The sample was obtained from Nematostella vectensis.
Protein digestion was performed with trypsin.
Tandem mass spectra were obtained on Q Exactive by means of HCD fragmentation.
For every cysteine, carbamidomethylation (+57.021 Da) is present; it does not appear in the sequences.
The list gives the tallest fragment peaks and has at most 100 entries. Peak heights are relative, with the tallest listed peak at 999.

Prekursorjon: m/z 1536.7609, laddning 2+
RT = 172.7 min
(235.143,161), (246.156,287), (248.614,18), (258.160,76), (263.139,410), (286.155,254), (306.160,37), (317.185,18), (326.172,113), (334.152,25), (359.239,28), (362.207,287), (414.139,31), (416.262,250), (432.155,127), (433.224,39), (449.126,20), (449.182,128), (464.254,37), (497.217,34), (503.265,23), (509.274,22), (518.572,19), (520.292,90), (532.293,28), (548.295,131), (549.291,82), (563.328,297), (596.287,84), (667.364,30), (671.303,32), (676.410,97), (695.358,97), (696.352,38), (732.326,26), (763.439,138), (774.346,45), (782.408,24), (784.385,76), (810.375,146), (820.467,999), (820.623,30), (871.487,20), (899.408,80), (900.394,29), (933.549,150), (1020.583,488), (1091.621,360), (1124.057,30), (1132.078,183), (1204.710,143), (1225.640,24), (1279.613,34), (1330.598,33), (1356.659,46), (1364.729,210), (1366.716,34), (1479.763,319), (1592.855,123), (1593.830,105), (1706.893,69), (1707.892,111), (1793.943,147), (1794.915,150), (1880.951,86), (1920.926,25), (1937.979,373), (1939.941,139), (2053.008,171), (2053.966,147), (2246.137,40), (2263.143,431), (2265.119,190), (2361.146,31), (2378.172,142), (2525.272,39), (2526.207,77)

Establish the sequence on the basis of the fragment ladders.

Precursor record: m/z 1536.7609 | charge 2+ | neutral mass 3071.507 Da.

The y series is read from the C-terminus and starts from water plus a proton (19.018):
y2 246.156: +227.138 = maybe A + R, or L/I + N, or Q + V; order not shown
y3 359.239: +113.083 = L/I
y4 416.262: +57.023 = G
y5 563.328: +147.066 = F
y6 676.410: +113.082 = L/I
y7 763.439: +87.029 = S
y8 820.467: +57.028 = G
y9 933.549: +113.082 = L/I
y10 1020.583: +87.034 = S
y11 1091.621: +71.038 = A
y12 1204.710: +113.089 = L/I
y13 1364.729: +160.019 = C(+57.02)
y14 1479.763: +115.034 = D
y15 1592.855: +113.092 = L/I
y16 1706.893: +114.038 = N
y17 1793.943: +87.050 = S
y19 1937.979: +144.036 = maybe G + S; order not shown
y20 2053.008: +115.029 = D
y22 2263.143: +210.135 = maybe L/I + P; order not shown
y23 2378.172: +115.029 = D
Between the last y ion and the whole peptide (MH+): 694.34 = a gap of unknown composition

The b series goes from the N-terminus, and its starting value is a proton (1.007):
b2 263.139: +262.132 = maybe V + Y; order not shown
b3 362.207: +99.068 = V
b4 548.295: +186.088 = W
b5 695.358: +147.063 = F
b6 810.375: +115.017 = D

Result: <gap 262.132>VWFD<gap 210.135>D<gap 144.036>SNLDCLASLGSLFGL<gap 227.138>, incomplete where a mass is shown. L stands for leucine or isoleucine, which have the same mass.

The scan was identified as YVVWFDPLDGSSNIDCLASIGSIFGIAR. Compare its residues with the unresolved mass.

- YV: calculated 262.132, observed 262.132
- PL: calculated 210.137, observed 210.135
- GS: calculated 144.053, observed 144.036
- AR: calculated 227.138, observed 227.138
Calculated mass 3071.506 Da; observed 3071.507 Da.

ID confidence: confident, 99%
Identified fragments: {"a2": 235.143, "y2": 246.156, "VW-CO internal": 258.160, "b2": 263.139, "VW internal": 286.155, "DPL internal": 326.172, "y3": 359.239, "b3": 362.207, "y4": 416.262, "VWF internal": 433.224, "WFD internal": 449.182, "a4": 520.292, "VVWF internal": 532.293, "b4": 548.295, "y5": 563.328, "a5": 667.364, "y6": 676.410, "b5": 695.358, "y7": 763.439, "b6": 810.375, "y8": 820.467, "y9": 933.549, "y10": 1020.583, "y11": 1091.621, "y22^2+": 1132.078, "y12": 1204.710, "b11": 1279.613, "y13": 1364.729, "y14": 1479.763, "y15": 1592.855, "y16": 1706.893, "y16 isotope": 1707.892, "y17": 1793.943, "y18": 1880.951, "y19-NH3": 1920.926, "y19": 1937.979, "y20": 2053.008, "y22-NH3": 2246.137, "y22": 2263.143, "y23-NH3": 2361.146, "y23": 2378.172, "y24": 2525.272}